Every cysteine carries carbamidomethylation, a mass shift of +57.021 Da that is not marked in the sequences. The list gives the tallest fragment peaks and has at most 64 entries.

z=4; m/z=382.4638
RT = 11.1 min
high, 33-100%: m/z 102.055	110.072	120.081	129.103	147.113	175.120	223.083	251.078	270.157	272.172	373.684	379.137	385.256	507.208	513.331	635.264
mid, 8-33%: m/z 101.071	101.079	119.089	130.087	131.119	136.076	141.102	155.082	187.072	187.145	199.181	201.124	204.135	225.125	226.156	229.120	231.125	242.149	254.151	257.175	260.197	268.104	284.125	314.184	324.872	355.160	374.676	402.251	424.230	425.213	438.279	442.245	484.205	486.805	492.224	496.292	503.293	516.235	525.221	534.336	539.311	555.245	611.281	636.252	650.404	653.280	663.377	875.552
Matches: {"PGEAEAPPKHPGVLK": "very high, 99%"}
Mods: none | Elemental formula: C69H111N19O20 | Theoretical neutral mass: 1525.8253 Da | Matched intensity: 32% | From protein: BAG family molecular chaperone regulator 3 (BAG3, O95817) | Position in protein: 410-424 | Neutral mass: 1525.826 Da | Order taken from the database: P1-G2, P8-K9, P11-V13
Ions assigned:
H immonium	110.072
y1-H2O	129.103
y1	147.113
E immonium	102.055
y5++	257.175
y1-NH3	130.087
b4	355.160
b3	284.125
y9++	486.805
b5	484.205
y8++	438.279
b2	155.082
y9+++	324.872
y6	650.404
y2	260.197
y8	875.552
int. PGV	254.151
b6	555.245

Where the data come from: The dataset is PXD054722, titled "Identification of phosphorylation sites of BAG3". This one is from Homo sapiens. Anti-FLAG immunoprecipitation of BAG3-FLAG, SDS-PAGE, band excision, in-gel trypsin digestion; EASY-nLC 1000 nanoLC, homemade C18 column, Q Exactive Plus DDA (top 20), phospho-S/T/Y search in Proteome Discoverer 2.4. Conditions of this sample: strain: HEK293; material: cells; genotype: BAG3-FLAG + empty Myc vector; extract: anti-FLAG immunoprecipitate, BAG3 gel band, trypsin digest. The protease here was trypsin. The experiment used HCD for fragmentation.